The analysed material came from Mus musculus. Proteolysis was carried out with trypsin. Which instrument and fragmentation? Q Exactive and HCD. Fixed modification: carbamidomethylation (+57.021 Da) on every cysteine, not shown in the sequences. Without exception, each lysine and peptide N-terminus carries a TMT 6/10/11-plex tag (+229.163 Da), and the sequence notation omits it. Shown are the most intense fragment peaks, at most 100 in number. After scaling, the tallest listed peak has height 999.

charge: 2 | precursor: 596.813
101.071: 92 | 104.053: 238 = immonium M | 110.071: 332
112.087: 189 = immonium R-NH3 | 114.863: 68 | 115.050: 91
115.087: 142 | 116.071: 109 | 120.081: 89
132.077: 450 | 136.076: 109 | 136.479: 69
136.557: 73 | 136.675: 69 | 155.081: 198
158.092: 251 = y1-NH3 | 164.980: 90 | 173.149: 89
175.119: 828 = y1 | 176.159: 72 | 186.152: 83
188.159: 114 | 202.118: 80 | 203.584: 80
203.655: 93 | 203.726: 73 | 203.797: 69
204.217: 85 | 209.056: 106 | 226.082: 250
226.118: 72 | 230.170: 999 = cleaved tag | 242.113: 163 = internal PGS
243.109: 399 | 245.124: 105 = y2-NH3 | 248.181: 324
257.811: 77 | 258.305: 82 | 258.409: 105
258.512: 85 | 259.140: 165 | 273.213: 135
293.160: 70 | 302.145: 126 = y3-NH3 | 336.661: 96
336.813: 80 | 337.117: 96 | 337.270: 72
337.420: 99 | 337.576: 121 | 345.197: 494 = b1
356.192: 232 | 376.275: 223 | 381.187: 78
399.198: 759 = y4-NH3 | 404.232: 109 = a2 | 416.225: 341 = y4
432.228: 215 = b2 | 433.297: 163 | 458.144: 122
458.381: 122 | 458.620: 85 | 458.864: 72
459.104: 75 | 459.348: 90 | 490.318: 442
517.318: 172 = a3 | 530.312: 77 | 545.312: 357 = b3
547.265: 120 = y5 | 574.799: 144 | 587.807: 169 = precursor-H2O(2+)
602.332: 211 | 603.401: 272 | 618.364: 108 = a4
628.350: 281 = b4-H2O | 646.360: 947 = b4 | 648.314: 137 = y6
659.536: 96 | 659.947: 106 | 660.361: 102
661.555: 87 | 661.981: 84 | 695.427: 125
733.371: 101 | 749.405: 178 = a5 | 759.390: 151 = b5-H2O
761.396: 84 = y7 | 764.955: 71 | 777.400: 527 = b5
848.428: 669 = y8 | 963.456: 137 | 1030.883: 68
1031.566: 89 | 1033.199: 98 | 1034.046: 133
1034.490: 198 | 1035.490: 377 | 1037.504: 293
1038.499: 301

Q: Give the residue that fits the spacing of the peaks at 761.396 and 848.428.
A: Gap: 87.032 | Match: serine (S) | Residue mass: 87.032

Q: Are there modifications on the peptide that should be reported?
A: No modifications to list.

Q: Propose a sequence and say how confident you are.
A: DSLTMPGSR 0.99

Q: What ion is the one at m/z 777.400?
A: m/z 777.400 is labelled b5, which refers to the first 5 residues (DSLTM), charge 1+.

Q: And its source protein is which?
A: Serine/threonine-protein kinase MARK2 (Mark2, Q05512), residues 501 to 509.

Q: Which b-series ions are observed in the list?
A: b1, b2, b3, b4 and b5.